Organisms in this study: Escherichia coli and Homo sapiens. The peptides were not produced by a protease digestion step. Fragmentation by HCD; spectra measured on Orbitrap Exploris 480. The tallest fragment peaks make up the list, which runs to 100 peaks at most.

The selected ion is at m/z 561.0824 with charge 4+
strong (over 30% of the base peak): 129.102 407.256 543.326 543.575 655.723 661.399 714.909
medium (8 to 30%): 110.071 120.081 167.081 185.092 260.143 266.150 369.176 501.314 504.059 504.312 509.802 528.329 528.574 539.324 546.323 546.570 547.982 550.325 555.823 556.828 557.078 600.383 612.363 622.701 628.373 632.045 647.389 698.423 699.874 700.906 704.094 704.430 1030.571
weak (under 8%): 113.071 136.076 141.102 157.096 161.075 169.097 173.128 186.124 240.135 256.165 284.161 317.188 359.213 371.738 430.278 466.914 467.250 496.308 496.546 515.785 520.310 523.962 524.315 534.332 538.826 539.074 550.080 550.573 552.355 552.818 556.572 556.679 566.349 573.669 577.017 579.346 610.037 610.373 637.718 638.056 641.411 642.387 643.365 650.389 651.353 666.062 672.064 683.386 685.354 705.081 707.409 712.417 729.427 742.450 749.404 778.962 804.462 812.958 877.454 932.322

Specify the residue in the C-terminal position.
A, alanine.

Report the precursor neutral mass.
Applying (m/z − 1.00728) × 4 yields 2240.300 Da.

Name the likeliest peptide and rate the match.
MKVFVTRRIPAEGRVALARA, 99%

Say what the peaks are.
  317.188 y3
  430.278 y4
  501.314 y5
  600.383 y6
  407.256 y8++
  555.823 y11++
  612.363 y12++
  546.323 y15+++
  579.346 y16+++
  628.373 y17+++
  661.399 y18+++
  704.094 y19+++
  260.143 b2
  359.213 b3
  509.802 b8++
  566.349 b9++
  650.389 b11++
  714.909 b12++
  547.982 b14+++
  642.387 b17+++
  666.062 b18+++
  812.958 b14-NH3++
  556.572 parent-H2O++++
  556.828 parent-NH3++++
  256.165 int ALA
  120.081 F immonium
  557.078 parent-NH3++++ 13C
  704.430 y19+++ 13C

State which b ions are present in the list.
b2, b3, b8, b9, b11, b12, b14, b17 and b18.

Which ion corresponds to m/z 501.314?
m/z 501.314 = y5; the last 5 residues (ALARA), charge 1+.

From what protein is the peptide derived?
Glyoxylate reductase/hydroxypyruvate reductase (GRHPR, Q9UBQ7, Homo sapiens), residues 7 to 26.